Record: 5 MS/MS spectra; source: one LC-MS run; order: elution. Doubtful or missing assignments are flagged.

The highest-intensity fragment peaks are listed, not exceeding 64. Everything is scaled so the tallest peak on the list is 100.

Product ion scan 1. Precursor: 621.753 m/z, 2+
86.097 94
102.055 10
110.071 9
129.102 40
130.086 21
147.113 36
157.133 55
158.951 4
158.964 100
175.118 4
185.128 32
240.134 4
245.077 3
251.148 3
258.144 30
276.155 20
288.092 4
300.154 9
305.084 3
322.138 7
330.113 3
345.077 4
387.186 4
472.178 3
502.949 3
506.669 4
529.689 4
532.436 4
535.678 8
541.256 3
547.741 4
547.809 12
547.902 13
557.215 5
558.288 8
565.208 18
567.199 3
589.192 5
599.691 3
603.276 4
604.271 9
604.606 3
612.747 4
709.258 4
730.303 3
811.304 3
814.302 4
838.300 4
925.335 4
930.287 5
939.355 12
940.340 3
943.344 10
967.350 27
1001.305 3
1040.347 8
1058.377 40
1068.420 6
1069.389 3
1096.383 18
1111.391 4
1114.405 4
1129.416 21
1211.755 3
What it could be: {"LADEEEEEEK and a sodium ion in place of a proton (+21.982 Da), position not fixed by the fragments": "90%"}
Annotation: L/I immonium at 86.097 | a2 at 157.133 | y1-H2O at 129.102 | y8 at 1058.377 | y1 at 147.113 | b2 at 185.128 | y2-H2O at 258.144 | b8 at 967.350 | y9 at 1129.416 | y1-NH3 at 130.086 | y2 at 276.155 | b9 at 1096.383 | y9^2 at 565.208 | a8 at 939.355 | y7 at 943.344 | E immonium at 102.055 | b3 at 300.154 | y8-H2O at 1040.347 | y6 at 814.302 | y9-H2O at 1111.391 | parent-H2O^2 at 612.747 | b7 at 838.300 | b6 at 709.258 | y3-H2O at 387.186 | y8^2 at 529.689 | y7-H2O at 925.335 | internal DE at 245.077 | y7^2 at 472.178

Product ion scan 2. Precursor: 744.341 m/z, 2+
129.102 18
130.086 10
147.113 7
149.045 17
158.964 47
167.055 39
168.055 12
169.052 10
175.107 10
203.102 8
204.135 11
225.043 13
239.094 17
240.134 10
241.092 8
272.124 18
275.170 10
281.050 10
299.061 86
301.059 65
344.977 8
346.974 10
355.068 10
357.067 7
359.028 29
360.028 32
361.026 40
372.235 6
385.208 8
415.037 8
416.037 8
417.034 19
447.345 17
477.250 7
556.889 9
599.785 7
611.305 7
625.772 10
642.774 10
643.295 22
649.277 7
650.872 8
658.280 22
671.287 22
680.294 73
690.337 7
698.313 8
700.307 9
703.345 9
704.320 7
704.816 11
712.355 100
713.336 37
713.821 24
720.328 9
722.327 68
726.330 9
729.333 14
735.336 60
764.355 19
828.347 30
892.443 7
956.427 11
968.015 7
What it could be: {"TTSLEKPSEAMAGK with a calcium ion in place of two protons (+37.947 Da); the site is not settled": "70%"}
Annotation: parent-H2O^2 at 735.336 | y12^2 at 643.295 | b13^2 at 671.287 | y1-H2O at 129.102 | b3-H2O at 272.124 | y2 at 204.135 | y9 at 956.427 | y1-NH3 at 130.086 | b12^2 at 642.774 | y3 at 275.170 | a2 at 175.107 | b4-H2O at 385.208 | b2 at 203.102 | y1 at 147.113 | y11^2 at 599.785 | y5 at 477.250

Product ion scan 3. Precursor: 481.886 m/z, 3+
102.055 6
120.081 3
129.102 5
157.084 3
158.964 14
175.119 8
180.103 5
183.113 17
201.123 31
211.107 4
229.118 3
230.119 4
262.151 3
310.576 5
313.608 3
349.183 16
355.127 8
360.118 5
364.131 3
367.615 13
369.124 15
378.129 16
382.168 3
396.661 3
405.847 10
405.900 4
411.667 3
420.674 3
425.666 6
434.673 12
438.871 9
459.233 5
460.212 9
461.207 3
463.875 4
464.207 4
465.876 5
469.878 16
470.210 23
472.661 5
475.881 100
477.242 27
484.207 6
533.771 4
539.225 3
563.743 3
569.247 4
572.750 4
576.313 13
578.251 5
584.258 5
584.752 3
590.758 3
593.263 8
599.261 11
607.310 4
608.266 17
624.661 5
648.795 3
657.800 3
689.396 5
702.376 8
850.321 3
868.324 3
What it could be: {"EVASNSELVQSSR with a potassium ion in place of a proton (+37.956 Da) (unlocalised)": "90%"}
Protein: Keratin, type I cytoskeletal 16 (KRT16, P08779)
Annotation: parent-H2O^3 at 475.881 | a2 at 201.123 | y4 at 477.242 | y11^2 at 608.266 | y3 at 349.183 | y5 at 576.313 | y11-H2O^2 at 599.261 | y11^3 at 405.847 | y4-NH3 at 460.212 | y12^3 at 438.871 | y1 at 175.119 | a1 at 102.055 | b5-NH3 at 484.207 | y6 at 689.396 | y4-H2O at 459.233 | y10^2 at 572.750 | b2-H2O at 211.107 | y4-H2O^2 at 230.119 | b8-H2O at 850.321 | y2 at 262.151 | y10^3 at 382.168 | y12^2 at 657.800 | y10-H2O^2 at 563.743 | b2 at 229.118 | y12-H2O^2 at 648.795

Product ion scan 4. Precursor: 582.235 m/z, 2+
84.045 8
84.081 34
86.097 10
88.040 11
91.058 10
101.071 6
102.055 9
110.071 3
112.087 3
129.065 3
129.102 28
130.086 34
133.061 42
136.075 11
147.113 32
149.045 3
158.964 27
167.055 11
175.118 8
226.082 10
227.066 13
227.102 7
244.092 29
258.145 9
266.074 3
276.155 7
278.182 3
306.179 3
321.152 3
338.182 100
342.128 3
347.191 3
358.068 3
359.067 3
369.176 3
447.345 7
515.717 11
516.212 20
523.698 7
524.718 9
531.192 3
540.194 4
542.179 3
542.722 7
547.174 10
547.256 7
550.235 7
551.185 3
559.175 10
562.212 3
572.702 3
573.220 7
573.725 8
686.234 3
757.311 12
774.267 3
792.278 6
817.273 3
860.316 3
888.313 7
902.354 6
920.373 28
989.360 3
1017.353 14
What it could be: {"DQYEQMAEK and a sodium ion in place of a proton (+21.982 Da), position not fixed by the fragments": "90%"}
Protein: Keratin, type I cytoskeletal 16 (KRT16, P08779)
Annotation: K-NH3 immonium at 84.081 | y1-NH3 at 130.086 | y1 at 147.113 | b2 at 244.092 | y1-H2O at 129.102 | y7 at 920.373 | y8-NH3^2 at 516.212 | b8 at 1017.353 | b2-NH3 at 227.066 | y6 at 757.311 | Y immonium at 136.075 | a1 at 88.040 | y8-H2O^2 at 515.717 | b2-H2O at 226.082 | y2-H2O at 258.145 | E immonium at 102.055 | y8^2 at 524.718 | E-H2O immonium at 84.045 | parent-NH3^2 at 573.725 | b7 at 888.313 | y2 at 276.155 | parent-H2O^2 at 573.220 | y7-H2O at 902.354 | Q immonium at 101.071 | a8 at 989.360 | a7 at 860.316 | y3 at 347.191 | b6 at 817.273 | b5 at 686.234

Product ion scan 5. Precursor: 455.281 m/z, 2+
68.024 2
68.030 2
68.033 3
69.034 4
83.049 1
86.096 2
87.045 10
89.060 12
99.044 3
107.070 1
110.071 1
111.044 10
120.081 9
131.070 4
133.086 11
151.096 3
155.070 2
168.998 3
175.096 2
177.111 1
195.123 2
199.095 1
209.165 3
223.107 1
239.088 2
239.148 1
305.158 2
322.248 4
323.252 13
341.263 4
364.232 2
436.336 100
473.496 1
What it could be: unidentified

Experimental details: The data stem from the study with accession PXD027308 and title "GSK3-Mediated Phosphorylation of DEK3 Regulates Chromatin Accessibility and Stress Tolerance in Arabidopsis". The sample was prepared from Arabidopsis thaliana. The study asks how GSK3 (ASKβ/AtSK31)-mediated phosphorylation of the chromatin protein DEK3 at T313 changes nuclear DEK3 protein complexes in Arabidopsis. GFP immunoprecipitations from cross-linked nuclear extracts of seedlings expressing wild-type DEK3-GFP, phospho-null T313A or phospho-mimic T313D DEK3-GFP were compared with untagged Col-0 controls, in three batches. Conditions of this sample: material: seedling nuclei; time: 10 days old; genotype: DEK3 T313A-GFP (phospho-null); treatment: GFP immunoprecipitation; extract: anti-GFP pull-down of cross-linked nuclear extract. The enzyme used for digestion was trypsin. The fragmentation method was HCD, and the measurements were made on Q Exactive.